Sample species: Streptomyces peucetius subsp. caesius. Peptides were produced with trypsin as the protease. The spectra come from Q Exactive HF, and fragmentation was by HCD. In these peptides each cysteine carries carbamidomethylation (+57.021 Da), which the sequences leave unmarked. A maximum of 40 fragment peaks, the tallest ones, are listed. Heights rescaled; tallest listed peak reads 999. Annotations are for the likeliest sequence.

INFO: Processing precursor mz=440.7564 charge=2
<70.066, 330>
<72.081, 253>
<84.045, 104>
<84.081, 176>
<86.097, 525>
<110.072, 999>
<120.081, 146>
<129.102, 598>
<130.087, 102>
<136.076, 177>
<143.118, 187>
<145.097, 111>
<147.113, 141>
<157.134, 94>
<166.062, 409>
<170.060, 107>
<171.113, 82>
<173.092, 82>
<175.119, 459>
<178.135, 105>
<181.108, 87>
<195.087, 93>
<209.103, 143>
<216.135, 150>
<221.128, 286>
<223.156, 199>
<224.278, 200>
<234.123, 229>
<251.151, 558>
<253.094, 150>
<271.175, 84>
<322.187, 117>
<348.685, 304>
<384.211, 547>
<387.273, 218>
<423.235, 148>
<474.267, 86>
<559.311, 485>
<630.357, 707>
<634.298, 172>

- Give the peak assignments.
  y1+ at 175.119, y3+ at 387.273, y6+ at 630.357, y7++ at 384.211, b2+ at 251.151, b3+ at 322.187, y2-NH3+ at 271.175, a2+ at 223.156, int HA-CO at 181.108, int HA at 209.103, immonium V at 72.081, immonium L/I at 86.097, immonium H at 110.072

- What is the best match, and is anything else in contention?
  LHAGDVIR (98%)

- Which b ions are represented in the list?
  b2 and b3.

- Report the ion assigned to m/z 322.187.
  It is b3+ at m/z 322.187: the first 3 residues (LHA), charge 1+.

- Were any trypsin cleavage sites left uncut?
  No missed cleavages.

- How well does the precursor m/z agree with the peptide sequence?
  With a calculated m/z of 440.7536, the error comes to +6.3 ppm.